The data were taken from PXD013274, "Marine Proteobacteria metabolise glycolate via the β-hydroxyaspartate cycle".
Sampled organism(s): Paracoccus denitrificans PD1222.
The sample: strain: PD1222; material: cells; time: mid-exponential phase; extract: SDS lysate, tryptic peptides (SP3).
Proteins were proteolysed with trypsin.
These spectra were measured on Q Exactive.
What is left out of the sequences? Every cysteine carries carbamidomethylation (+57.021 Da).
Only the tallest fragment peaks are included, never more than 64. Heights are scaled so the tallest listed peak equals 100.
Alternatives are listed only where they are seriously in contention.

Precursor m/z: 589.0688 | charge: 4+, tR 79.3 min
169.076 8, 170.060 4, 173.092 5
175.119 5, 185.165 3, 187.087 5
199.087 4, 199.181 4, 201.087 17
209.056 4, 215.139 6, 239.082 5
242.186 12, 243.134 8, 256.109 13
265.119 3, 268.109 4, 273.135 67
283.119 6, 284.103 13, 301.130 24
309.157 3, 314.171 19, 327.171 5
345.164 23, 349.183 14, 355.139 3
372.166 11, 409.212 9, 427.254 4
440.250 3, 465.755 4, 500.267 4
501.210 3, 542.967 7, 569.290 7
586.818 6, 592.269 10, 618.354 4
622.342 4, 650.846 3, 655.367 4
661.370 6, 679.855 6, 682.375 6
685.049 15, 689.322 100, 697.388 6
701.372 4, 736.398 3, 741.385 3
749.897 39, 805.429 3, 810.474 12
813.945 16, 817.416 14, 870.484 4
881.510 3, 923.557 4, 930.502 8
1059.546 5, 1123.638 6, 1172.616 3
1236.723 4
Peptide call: NWAELIKPTQLEIKPGADSSR
Chance of being right: 99%
Modifications: none; Theoretical neutral mass: 2352.2438 Da; Error: +1.0 ppm; Backbone bonds with an ion: 16 of 20; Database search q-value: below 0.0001; Protein: DNA-directed RNA polymerase subunit alpha (rpoA, A1B052); Protein positions: 5-25; Protein's organism: Paracoccus denitrificans; Residues the ladder does not order: N1-W2, G16-D18
Peak annotations: y1 175.119, y3 349.183, y6 592.269, y7 689.322, y7++ 345.164, y8 817.416, y8++ 409.212, y9 930.502, y9++ 465.755, y10 1059.546, y11++ 586.818, y12++ 650.846, y13++ 701.372, y14++ 749.897, y14+++ 500.267, y15++ 813.945, y15+++ 542.967, y16++ 870.484, y17+++ 618.354, y18+++ 661.370, y19+++ 685.049, b2 301.130, b3 372.166, b4 501.210, y14-NH3++ 741.385, y15-NH3++ 805.429, b2-H2O 283.119, b2-NH3 284.103, b3-NH3 355.139, a2 273.135, internal AE-CO 173.092, internal AE 201.087, internal EL-CO 215.139, internal IK 242.186, internal EL 243.134, internal AEL 314.171, internal AELI 427.254, internal PTQL 440.250, internal PTQLE 569.290, internal PTQLEI 682.375